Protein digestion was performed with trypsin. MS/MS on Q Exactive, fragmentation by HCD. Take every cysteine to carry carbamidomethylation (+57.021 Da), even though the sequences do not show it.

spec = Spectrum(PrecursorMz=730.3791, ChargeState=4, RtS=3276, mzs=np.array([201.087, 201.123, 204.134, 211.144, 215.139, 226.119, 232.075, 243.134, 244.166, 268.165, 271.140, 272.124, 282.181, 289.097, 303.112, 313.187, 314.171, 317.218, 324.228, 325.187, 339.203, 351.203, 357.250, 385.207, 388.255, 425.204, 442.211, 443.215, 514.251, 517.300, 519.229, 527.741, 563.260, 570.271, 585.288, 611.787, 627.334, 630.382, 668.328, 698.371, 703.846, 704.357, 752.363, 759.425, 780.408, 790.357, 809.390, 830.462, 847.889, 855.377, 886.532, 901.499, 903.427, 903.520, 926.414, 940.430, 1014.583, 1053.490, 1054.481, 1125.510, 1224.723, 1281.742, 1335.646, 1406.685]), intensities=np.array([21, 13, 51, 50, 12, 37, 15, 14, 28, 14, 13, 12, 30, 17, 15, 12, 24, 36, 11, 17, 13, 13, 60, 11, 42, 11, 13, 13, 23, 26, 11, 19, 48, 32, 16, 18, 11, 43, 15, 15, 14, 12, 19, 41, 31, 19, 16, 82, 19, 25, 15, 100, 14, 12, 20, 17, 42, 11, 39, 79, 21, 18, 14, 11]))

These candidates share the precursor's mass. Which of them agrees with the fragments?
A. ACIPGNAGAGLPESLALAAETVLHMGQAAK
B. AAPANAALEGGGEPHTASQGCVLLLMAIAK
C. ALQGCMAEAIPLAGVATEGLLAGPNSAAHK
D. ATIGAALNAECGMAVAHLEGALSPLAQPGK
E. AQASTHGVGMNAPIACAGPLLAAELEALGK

Candidate E, AQASTHGVGMNAPIACAGPLLAAELEALGK.

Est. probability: 99%
Matched peaks: 201.087 int AE, 204.134 y2+, 211.144 int PI, 215.139 int EL-CO, 226.119 int AGP, 232.075 int AC, 243.134 int EL, 268.165 int GPL, 271.140 b3+, 272.124 int AAE, 282.181 int API, 289.097 int CAG, 303.112 int GMN, 314.171 int AEL, 317.218 y3+, 324.228 int PLL, 339.203 int AGPL, 385.207 int LAAE, 388.255 y4+, 442.211 int PIAC, 443.215 int AELE, 517.300 y5+, 519.229 b11-NH3++, 527.741 b11++, 563.260 b12++, 570.271 int PIACAG, 611.787 b13++, 630.382 y6+, 668.328 b14++, 703.846 b15++, 752.363 b8+, 759.425 y7+, 809.390 b9+, 830.462 y8+, 847.889 b18++, 901.499 y9+, 940.430 b10+, 1014.583 y10+, 1054.481 b11+, 1125.510 b12+, 1224.723 y12+, 1281.742 y13+, 1335.646 b14+, 1406.685 b15+